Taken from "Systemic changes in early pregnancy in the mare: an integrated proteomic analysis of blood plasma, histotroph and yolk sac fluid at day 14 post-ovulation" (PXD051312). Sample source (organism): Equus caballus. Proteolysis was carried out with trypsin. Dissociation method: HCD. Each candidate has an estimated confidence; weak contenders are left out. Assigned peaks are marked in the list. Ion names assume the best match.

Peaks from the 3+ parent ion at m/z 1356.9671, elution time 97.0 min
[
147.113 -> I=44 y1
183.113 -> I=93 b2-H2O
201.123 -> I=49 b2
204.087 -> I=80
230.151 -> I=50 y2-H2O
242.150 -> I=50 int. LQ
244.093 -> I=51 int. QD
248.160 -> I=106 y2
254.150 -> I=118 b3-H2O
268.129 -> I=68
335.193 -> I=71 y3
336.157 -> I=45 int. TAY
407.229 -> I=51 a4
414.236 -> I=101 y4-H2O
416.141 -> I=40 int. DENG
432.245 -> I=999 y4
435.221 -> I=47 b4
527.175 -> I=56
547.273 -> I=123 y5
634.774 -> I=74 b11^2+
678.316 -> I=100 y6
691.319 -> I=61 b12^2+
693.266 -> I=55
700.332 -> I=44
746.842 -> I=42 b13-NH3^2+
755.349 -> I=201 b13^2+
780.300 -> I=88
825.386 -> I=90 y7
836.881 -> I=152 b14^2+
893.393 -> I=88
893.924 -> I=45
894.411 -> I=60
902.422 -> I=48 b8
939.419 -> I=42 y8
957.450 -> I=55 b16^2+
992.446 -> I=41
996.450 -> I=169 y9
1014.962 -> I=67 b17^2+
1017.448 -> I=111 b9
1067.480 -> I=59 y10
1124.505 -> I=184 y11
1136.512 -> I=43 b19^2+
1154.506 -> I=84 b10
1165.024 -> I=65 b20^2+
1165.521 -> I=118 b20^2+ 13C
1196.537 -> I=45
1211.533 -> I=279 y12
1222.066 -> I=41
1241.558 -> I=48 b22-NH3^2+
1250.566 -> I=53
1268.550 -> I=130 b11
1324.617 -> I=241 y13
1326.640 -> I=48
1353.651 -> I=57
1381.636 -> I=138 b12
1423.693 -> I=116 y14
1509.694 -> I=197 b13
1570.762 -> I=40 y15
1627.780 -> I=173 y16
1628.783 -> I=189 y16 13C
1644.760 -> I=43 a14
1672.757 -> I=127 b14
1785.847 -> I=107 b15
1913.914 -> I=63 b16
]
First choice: VTAYLC[Carbamidomethyl]GHDHNLQYLQDENGIGFVLSGAGNFMDPSTK
Confidence: 99%
Modified residues: carbamidomethylation on C6
Theoretical neutral mass: 4067.8782 Da
Error: +0.3 ppm
Matched intensity: 87%
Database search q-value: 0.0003
Protein match: Tartrate-resistant acid phosphatase type 5 (ACP5, F6WFF6)
Residues: 233-269
Taxon: Equus caballus
Residues the ladder does not order: V1-T2, A3-Y4, L5-H8, E18-N19